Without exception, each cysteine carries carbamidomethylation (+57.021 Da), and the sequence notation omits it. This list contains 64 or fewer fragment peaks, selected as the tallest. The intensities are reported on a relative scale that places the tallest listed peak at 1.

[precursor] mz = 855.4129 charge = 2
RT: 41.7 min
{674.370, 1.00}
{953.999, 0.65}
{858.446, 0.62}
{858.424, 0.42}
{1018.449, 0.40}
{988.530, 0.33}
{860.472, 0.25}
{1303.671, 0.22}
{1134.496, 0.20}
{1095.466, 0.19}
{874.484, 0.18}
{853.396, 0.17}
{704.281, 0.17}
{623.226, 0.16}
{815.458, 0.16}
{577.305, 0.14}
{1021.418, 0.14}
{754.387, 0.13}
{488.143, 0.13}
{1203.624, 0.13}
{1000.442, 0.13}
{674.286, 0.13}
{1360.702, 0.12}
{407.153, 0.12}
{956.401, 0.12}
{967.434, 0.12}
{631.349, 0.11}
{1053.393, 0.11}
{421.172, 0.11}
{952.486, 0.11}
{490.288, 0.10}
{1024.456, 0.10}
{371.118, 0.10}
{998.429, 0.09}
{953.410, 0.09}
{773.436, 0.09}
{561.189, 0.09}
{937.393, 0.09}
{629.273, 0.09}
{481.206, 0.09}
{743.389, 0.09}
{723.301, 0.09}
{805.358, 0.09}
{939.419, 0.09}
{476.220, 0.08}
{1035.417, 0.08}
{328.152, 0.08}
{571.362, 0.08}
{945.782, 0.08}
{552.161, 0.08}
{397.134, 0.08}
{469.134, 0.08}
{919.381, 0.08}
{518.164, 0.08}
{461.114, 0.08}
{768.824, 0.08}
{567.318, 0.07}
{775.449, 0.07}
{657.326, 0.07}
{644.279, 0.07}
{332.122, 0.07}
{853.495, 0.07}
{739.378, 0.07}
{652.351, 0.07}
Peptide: DSFGTDVNTVPSTIEK
Estimated probability: 0.99
Chemical formula: C73H116N18O29
Monoisotopic mass: 1708.8156 Da
Intensity explained: 35%
Backbone bonds with an ion: 9 of 15
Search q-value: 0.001
Precursor neutral mass: 1708.811 Da
Residues the ladder does not order: D1-S2, T5-D6, P11-S12, T13-K16
Explained peaks: b3-H2O 332.122 | b4 407.153 | internal FGTD 421.172 | y4 490.288 | b6 623.226 | y12++ 652.351 | y6 674.370 | b7-H2O 704.281 | y14++ 754.387 | y7 773.436 | y8 874.484 | b9-H2O 919.381 | b9 937.393 | y9 988.530 | b10-H2O 1018.449 | y12 1303.671 | y13 1360.702

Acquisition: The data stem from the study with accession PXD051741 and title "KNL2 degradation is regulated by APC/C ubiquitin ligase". Sample organism: Arabidopsis thaliana. Digestion enzyme: trypsin. Acquisition instrument: maXis.